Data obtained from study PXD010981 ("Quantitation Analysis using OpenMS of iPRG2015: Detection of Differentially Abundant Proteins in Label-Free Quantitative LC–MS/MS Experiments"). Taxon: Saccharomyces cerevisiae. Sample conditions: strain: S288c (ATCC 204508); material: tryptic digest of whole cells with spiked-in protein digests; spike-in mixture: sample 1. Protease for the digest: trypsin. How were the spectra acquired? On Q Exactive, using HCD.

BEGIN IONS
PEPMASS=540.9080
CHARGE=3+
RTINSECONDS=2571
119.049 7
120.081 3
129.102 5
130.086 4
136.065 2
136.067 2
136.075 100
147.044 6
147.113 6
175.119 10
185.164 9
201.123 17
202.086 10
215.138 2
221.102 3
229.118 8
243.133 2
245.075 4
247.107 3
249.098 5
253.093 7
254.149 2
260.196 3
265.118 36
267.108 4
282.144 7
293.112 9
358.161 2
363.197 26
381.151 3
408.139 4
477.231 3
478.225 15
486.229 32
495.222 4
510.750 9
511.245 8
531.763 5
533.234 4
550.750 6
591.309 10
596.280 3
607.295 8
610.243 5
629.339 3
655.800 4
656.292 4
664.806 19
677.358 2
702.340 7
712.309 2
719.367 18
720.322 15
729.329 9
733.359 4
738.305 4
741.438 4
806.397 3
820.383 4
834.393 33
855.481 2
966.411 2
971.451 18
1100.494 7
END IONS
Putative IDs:
1) YEDLEHDQLDSTR - 99%
Modified residues: none | Precursor mass error: -2.6 ppm | Matched intensity: 77% | Bonds covered: 11 of 12 | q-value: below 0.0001 | Source protein: Transcription elongation factor SPT6 (SPT6, P23615) | Species: Saccharomyces cerevisiae | Stretches of unproven order: S11-T12
Assignments:
136.08	imm Y
175.12	y1
201.12	internal DL-CO
215.14	internal LE-CO
229.12	internal DL
243.13	internal LE
245.08	internal ED
249.10	internal EH-H2O
253.09	internal HD
265.12	a2
267.11	internal EH
293.11	b2
358.16	internal EDL
363.20	y3
381.15	internal HDQ
408.14	b3
478.23	y4
486.23	y8++
495.22	internal DLEH
550.75	y9++
591.31	y5
607.30	y10++
655.80	y11-H2O++
656.29	y11-NH3++
664.81	y11++
702.34	y6-NH3
719.37	y6
720.32	y12-H2O++
729.33	y12++
834.39	y7
971.45	y8
1100.49	y9